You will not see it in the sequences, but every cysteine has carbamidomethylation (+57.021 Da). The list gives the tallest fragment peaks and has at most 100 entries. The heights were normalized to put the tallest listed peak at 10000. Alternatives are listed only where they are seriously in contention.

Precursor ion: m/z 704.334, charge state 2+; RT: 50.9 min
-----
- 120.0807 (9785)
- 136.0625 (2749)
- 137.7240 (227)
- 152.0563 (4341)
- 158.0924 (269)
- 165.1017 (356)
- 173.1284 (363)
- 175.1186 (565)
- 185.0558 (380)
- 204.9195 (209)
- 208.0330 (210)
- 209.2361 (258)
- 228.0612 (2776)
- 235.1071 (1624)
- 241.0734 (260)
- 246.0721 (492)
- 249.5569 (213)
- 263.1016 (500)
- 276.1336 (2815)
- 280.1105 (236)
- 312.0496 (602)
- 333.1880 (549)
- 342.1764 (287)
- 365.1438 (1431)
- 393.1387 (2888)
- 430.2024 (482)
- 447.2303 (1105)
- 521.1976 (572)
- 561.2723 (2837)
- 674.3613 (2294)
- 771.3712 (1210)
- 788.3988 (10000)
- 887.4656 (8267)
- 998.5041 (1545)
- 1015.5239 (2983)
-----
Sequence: [Carbamyl]-SDFQVNLNNASR, very likely
Mods: carbamylation on the N-terminus
Calculated monoisotopic mass: 1406.6539 Da
Cleavages seen: 9 of 11
Ion assignments: 120.0807 imm. F; 158.0924 y1-NH3; 175.1186 y1; 228.0612 b2-H2O; 235.1071 internal DF-CO; 246.0721 b2; 263.1016 internal DF; 276.1336 internal FQ; 333.1880 y3; 342.1764 internal QVN; 365.1438 a3; 393.1387 b3; 430.2024 y4-NH3; 447.2303 y4; 521.1976 b4; 561.2723 y5; 674.3613 y6; 771.3712 y7-NH3; 788.3988 y7; 887.4656 y8; 998.5041 y9-NH3; 1015.5239 y9

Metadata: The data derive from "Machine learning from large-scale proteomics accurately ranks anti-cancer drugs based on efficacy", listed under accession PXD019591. In terms of species, the sample is from Homo sapiens. Experimental condition: material: cancer cell line. Proteolysis was carried out with trypsin. The experiment used Q Exactive Plus as its mass spectrometer.